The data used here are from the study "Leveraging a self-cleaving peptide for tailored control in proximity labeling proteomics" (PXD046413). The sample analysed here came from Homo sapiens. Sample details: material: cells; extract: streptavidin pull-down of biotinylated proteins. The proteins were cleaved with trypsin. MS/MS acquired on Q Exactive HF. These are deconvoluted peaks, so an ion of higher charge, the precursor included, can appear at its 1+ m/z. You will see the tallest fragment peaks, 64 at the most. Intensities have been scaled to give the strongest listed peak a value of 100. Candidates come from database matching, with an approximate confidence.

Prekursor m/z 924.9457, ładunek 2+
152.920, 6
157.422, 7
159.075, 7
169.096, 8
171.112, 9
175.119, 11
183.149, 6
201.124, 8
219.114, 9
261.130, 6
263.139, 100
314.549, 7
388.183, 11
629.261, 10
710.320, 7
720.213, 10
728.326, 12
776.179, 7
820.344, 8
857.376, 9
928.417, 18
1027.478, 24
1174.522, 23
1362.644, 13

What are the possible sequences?
AFSDAHVEAVM[Oxidation]ILGEPF (prob. 0.99)

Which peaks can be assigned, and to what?
171.11 = AV internal; 219.11 = b2; 263.14 = y2; 629.26 = b6; 710.32 = b7-H2O; 728.33 = b7; 857.38 = b8; 928.42 = b9; 1027.48 = b10; 1174.52 = b11

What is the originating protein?
Atypical kinase COQ8B, mitochondrial (COQ8B, Q96D53), residues 433 to 449.

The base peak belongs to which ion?
m/z 263.139 is identified as y2, representing the last 2 residues (PF), charge 1+.

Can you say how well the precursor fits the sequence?
theoretical_mz=924.9455; error=+0.2 ppm.